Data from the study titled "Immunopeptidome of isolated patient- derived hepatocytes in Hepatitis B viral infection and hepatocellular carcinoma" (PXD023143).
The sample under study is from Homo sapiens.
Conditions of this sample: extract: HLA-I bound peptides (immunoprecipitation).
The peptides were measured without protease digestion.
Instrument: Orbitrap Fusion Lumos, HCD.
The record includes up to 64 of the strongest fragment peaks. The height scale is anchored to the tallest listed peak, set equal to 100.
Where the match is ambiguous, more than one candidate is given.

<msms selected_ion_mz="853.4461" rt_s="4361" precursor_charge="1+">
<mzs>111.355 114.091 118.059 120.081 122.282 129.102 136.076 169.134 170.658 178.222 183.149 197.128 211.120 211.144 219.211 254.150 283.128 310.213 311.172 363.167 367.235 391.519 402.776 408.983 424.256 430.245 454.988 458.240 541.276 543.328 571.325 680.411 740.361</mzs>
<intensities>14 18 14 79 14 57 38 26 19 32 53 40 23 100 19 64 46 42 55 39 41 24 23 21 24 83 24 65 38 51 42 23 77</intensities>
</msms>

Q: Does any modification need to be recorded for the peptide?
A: Modifications to report: none.

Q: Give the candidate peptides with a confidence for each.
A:
- LPVGGFTY (prob. 99%)

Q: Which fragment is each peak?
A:
imm. F 120.081
imm. Y 136.076
internal-PV-CO 169.134
a2 183.149
internal-PV 197.128
b2 211.144
internal-PVG 254.150
y2 283.128
b3 310.213
internal-PVGG 311.172
internal-GGFT 363.167
b4 367.235
b5 424.256
internal-PVGGF 458.240
a6 543.328
b6 571.325
y7 740.361

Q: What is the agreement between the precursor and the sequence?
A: Against the calculated m/z of 853.4454, the error is +0.8 ppm.

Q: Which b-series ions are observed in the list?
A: b2, b3, b4, b5 and b6.